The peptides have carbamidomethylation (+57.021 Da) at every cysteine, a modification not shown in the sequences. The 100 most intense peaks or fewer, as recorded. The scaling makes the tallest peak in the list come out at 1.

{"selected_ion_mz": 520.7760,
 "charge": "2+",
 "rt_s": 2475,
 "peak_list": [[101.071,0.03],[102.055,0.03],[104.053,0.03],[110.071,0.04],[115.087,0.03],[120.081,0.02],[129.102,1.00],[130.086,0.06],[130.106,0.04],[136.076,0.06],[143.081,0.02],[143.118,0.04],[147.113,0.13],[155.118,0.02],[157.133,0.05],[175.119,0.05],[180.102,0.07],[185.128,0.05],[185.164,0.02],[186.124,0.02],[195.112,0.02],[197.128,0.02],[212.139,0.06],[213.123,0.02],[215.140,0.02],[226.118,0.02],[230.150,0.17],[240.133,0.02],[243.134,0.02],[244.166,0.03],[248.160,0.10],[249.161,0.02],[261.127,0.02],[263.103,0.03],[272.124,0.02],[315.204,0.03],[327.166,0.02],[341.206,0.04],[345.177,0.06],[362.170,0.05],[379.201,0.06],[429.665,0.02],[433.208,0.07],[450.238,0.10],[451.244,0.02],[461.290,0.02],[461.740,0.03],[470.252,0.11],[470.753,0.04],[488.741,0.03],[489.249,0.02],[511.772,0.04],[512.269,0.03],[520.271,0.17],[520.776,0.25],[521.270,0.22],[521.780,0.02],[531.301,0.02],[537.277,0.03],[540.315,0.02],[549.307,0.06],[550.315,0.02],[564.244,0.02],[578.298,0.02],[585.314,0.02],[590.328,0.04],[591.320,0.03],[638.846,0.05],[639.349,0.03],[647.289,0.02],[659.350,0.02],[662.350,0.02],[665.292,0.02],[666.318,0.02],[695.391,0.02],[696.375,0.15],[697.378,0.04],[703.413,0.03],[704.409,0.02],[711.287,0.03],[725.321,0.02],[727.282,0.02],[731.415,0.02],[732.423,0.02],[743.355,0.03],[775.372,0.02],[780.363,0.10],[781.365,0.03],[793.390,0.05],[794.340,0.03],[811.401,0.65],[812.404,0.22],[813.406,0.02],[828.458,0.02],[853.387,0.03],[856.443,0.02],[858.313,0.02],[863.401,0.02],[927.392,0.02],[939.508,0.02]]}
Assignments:
m/z 147.113: y1+
m/z 248.160: y2+
m/z 379.201: y3+
m/z 450.238: y4+
m/z 549.307: y5+
m/z 696.375: y6+
m/z 811.401: y7+
m/z 470.252: y8++
m/z 230.150: b2+
m/z 345.177: b3+
m/z 662.350: b6+
m/z 793.390: b7+
m/z 129.102: y1-H2O+
m/z 130.086: y1-NH3+
m/z 362.170: y3-NH3+
m/z 433.208: y4-NH3+
m/z 531.301: y5-H2O+
m/z 461.740: y8-NH3++
m/z 212.139: b2-H2O+
m/z 213.123: b2-NH3+
m/z 327.166: b3-H2O+
m/z 511.772: precursor-H2O++
m/z 520.776: precursor++
m/z 263.103: internal DF
m/z 104.053: imm(M)
m/z 120.081: imm(F)
m/z 130.106: y1-H2O+ M+1
m/z 249.161: y2+ M+1
m/z 451.244: y4+ M+1
m/z 470.753: y8++ M+1
m/z 512.269: precursor-H2O++ M+1
m/z 550.315: y5+ M+1
m/z 697.378: y6+ M+1
m/z 812.404: y7+ M+1
m/z 813.406: y7+ M+2
Call: TKDFVAMTK
Chance of being right: 99%
Modifications: none; Molecular formula: C46H77N11O14S; Monoisotopic mass: 1039.5372 Da; Precursor error: +0.2 ppm; Explained intensity: 64%; Bonds covered: 8 of 8; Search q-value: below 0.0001; Measured neutral mass: 1039.537 Da

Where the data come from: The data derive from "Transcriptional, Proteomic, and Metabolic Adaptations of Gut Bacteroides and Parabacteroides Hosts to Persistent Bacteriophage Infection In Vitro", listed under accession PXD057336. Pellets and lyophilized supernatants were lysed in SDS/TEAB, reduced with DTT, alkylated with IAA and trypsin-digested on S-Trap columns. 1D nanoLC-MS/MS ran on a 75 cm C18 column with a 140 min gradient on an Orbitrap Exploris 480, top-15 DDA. Enzyme: trypsin. Setup: Orbitrap Exploris 480, HCD.